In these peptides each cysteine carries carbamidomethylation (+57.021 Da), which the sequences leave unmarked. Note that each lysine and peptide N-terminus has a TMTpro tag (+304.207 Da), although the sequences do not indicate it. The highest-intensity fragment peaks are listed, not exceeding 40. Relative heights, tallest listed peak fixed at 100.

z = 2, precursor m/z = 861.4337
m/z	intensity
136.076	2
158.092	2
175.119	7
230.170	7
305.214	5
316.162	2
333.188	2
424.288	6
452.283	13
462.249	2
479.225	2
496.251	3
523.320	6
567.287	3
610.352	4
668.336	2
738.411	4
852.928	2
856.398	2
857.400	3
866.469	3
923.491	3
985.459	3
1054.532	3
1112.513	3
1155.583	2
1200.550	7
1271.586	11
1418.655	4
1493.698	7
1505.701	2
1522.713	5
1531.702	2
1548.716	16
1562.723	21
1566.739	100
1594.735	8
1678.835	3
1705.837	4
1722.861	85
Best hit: FASQQGMTAYGTR
Match confidence: 99%
Modifications: only the fixed ones
Molecular formula: C68[13C]7H117N19[15N]2O23S
Calculated mass: 1720.8527 Da
Precursor error: +0.1 ppm
Cleavages seen: 11 of 12
Source protein: Calponin (CNN1, A0A9F2NI02)
Protein positions: 173-185
Species: Python bivittatus
Neutral mass: 1720.853 Da
Peak annotations: 175.119 y1 | 333.188 y3 | 496.251 y4 | 567.287 y5 | 668.336 y6 | 856.398 y8 | 1112.513 y10 | 452.283 b1 | 523.320 b2 | 610.352 b3 | 738.411 b4 | 866.469 b5 | 923.491 b6 | 1054.532 b7 | 1155.583 b8 | 158.092 y1-NH3 | 316.162 y3-NH3 | 479.225 y4-NH3 | 424.288 a1 | 852.928 precursor-NH3(2+) | 136.076 Y immonium | 305.214 whole tag

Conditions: Organism(s): Python bivittatus. Experimental condition: material: heart ventricle tissue; mixed: pooled feeding timepoints (TMT multiplex). Proteins were digested with trypsin. The instrument was Q Exactive HF-X. The peak lists were processed by MaxQuant, which moves fragments of known charge to their 1+ m/z.